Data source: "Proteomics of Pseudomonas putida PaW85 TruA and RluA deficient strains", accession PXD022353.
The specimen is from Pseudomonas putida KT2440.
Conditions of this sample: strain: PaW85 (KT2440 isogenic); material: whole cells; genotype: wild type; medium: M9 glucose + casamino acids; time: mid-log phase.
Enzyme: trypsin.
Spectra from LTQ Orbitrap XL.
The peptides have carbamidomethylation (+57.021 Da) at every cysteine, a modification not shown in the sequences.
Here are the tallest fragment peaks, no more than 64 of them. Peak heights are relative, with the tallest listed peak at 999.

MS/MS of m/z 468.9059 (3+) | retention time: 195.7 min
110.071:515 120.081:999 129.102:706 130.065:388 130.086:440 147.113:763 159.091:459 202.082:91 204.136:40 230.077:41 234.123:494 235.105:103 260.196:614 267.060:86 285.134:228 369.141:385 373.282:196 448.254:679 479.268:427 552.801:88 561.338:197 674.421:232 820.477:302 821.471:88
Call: NDAFHFNWLLK (secure, 99%)
Molecular formula: C68H93N17O16
Error: -2.0 ppm
Intensity explained: 69%
Cleavages seen: 7 of 10
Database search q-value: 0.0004
Source protein: AMP nucleosidase (PP_3662, Q88GQ6)
Protein positions: 346-356
Species: Pseudomonas putida
Observed mass: 1403.696 Da
Residues the ladder does not order: N1-D2, F6-W8
Peak labels: 120.081 [imm F] | 147.113 [y1] | 129.102 [y1-H2O] | 260.196 [y2] | 110.071 [imm H] | 159.091 [imm W] | 130.086 [y1-NH3] | 479.268 [y7^2] | 820.477 [y6] | 285.134 [internal-FH] | 373.282 [y3] | 202.082 [a2] | 552.801 [y8^2] | 230.077 [b2]